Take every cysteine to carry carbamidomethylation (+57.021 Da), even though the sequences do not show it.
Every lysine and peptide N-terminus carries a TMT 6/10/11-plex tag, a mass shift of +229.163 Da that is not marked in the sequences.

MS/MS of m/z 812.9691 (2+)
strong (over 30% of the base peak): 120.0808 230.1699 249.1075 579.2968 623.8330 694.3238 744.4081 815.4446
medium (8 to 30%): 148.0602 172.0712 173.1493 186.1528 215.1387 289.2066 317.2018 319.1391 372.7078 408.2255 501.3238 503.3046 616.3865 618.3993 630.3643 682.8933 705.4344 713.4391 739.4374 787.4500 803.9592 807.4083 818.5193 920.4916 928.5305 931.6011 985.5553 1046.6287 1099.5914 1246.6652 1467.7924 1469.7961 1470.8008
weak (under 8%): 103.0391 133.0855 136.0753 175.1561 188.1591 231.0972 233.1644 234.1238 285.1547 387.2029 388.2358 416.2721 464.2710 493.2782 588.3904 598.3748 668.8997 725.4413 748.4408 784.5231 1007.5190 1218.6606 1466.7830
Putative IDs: none found

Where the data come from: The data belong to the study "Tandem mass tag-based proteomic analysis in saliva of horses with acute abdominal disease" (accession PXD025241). Biological source: Equus caballus. Sample details: material: saliva; mixed conditions: acute abdominal disease and healthy horses with pooled internal standard. Proteins were subjected to digestion with trypsin. Acquisition instrument: Q Exactive Plus.